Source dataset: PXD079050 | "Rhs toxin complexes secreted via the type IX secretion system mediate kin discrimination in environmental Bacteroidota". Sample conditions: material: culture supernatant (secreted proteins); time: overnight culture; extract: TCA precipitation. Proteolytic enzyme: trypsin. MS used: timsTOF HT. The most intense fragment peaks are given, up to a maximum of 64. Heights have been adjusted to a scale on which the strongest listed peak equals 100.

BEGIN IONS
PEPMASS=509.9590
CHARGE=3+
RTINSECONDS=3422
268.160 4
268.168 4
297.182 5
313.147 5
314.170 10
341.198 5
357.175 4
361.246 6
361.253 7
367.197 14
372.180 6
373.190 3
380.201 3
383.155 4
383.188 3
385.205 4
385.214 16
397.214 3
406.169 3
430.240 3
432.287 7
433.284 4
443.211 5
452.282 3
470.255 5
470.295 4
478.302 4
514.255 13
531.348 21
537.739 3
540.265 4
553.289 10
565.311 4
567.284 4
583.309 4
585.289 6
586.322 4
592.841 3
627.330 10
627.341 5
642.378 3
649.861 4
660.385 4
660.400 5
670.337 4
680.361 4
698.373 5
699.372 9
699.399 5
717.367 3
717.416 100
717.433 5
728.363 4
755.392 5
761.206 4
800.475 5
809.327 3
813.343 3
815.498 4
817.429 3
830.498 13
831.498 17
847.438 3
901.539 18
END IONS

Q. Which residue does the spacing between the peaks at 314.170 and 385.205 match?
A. Subtraction gives 71.035, which matches the residue mass of alanine (A) (71.037).

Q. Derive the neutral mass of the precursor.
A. 1526.855 Da, calculated as (m/z − 1.00728) × 3.

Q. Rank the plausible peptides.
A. EALALEALGEVATIK
Confidence: near certain
Close rivals: none

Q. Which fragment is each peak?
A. b3 at 314.170 | internal-GEVA at 357.175 | y3 at 361.246 | b4-H2O at 367.197 | b4 at 385.205 | y4 at 432.287 | y5 at 531.348 | b6 at 627.330 | y6-H2O at 642.378 | y6 at 660.400 | b7-H2O at 680.361 | b7 at 698.373 | y7-H2O at 699.399 | y7 at 717.416 | y8 at 830.498 | y9 at 901.539

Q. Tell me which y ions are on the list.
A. y3, y4, y5, y6, y7, y8 and y9.

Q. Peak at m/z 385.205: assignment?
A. What appears at m/z 385.205 is b4, namely the first 4 residues (EALA), charge 1+.